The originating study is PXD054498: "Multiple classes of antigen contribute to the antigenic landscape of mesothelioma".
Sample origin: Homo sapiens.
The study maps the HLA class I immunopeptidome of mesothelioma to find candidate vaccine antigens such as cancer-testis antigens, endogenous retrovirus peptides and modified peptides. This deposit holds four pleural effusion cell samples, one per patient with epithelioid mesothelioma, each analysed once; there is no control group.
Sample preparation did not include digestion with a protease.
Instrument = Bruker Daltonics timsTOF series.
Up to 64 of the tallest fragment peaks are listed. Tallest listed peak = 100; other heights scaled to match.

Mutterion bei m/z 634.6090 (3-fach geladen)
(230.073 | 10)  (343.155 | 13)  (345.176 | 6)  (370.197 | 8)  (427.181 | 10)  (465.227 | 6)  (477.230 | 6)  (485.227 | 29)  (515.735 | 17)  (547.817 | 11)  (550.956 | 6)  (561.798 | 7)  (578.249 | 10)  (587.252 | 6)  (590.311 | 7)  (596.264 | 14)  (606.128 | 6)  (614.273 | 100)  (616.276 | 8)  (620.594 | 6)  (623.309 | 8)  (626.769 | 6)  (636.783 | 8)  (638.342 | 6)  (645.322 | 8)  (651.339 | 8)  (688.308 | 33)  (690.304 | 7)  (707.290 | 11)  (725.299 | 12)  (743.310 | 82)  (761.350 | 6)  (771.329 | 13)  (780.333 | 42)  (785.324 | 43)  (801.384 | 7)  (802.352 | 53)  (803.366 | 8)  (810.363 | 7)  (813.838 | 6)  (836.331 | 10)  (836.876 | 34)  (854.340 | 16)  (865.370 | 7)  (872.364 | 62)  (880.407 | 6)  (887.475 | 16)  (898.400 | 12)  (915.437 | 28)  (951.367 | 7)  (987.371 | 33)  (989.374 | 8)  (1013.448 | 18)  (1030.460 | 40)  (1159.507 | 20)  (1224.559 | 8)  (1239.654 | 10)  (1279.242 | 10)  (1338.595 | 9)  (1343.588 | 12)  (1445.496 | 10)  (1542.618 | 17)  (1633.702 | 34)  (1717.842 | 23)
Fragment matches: 370.197 -> y3, 485.227 -> y4, 614.273 -> y5, 743.310 -> y6, 872.364 -> y7, 987.371 -> y8, 780.333 -> y13(2+), 836.876 -> y14(2+), 230.073 -> b2, 343.155 -> b3, 802.352 -> b7, 915.437 -> b8, 1030.460 -> b9, 515.735 -> b9(2+), 1159.507 -> b10, 1633.702 -> b14, 596.264 -> y5-H2O, 725.299 -> y6-H2O, 854.340 -> y7-H2O, 1542.618 -> y13-NH3, 771.329 -> y13-H2O(2+), 427.181 -> b4-NH3, 785.324 -> b7-NH3, 898.400 -> b8-NH3, 1013.448 -> b9-NH3, 345.176 -> TKD internal, 803.366 -> b7+i
Candidate sequences:
#1 DNLTKDDLDEEEDTHL (confidence 0.99)
Mods: none
Chemical formula: C77H120N20O36
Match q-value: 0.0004
From protein: Podocalyxin (PODXL, O00592)
Protein positions: 543-558
Residues whose order the peaks leave open: D1-N2, T4-D7, H15-L16